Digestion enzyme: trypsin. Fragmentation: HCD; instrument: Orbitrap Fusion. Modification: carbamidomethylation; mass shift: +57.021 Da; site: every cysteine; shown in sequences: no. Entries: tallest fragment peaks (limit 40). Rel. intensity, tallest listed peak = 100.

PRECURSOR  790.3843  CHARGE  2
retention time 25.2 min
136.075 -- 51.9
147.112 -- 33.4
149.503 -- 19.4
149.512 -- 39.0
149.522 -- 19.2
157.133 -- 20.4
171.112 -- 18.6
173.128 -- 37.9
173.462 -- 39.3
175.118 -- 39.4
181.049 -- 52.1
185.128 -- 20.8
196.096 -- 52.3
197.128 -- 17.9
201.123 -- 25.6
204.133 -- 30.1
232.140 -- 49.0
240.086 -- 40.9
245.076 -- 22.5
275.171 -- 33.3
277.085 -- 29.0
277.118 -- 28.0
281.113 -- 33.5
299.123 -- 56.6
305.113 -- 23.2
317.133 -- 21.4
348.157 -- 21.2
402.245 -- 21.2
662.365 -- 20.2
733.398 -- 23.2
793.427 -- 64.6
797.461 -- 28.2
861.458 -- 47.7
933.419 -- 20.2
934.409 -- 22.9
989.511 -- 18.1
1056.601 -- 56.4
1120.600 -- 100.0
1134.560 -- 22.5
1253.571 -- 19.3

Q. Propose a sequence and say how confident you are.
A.
* TVM(ox)ENQGAALM(ox)GIGR [secure]

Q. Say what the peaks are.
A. 232.140 [y2]; 861.458 [y9]; 175.118 [y1]; 173.128 [a2]; 797.461 [y9-CH4SO]; 201.123 [b2]; 733.398 [y7]; 348.157 [b3]; 402.245 [y4]; 662.365 [y6]; 989.511 [y10]

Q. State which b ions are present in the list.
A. b2 and b3.